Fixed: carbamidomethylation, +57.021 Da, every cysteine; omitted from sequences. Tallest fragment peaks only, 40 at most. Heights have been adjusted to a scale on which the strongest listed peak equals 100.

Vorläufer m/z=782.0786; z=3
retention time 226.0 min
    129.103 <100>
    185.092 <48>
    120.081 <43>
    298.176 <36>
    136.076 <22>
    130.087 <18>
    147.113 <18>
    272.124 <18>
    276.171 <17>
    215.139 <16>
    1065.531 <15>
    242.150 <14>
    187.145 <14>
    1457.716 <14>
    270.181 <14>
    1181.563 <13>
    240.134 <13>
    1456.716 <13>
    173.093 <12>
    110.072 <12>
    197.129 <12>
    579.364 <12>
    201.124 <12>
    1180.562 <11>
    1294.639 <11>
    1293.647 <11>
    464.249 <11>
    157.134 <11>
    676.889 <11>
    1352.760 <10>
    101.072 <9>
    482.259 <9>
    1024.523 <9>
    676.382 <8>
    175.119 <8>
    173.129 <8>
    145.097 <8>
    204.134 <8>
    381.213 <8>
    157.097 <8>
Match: [Acetyl]-AALTTLFKYIDENQDRYIK, 90%
PTMs: acetylation on the N-terminus
Elemental formula: C107H166N26O33
Monoisotopic mass: 2343.2111 Da
Precursor mass error: +1.2 ppm
Matched intensity: 73%
Cleavages seen: 8 of 18
Source protein: Cytosolic non-specific dipeptidase (CNDP2, Q96KP4)
Location: 2-20
Taxon: Homo sapiens
Observed mass: 2343.214 Da
Interpreted peaks:
ion	m/z
Q immonium	101.07
F immonium	120.08
y1-18	129.10
y1-17	130.09
Y immonium	136.08
y1	147.11
a2	157.10
b2	185.09
internal LT-28	187.15
internal LT-18	197.13
internal LT	215.14
a3	270.18
internal FK	276.17
b3	298.18
b4-18	381.21
b5-18	482.26
y4	579.36
y5-18	676.38
y8	1065.53
y9	1180.56
y9 13C	1181.56
y10	1293.65
y11	1456.72
y11 13C	1457.72

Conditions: The sample was sourced from Homo sapiens. Experimental condition: material: peripheral blood mononuclear cells; treatment: untreated control; extract: cytoplasmic proteins; method: LC-MS/MS, Q Exactive. Cleaved with trypsin. Fragmented by HCD.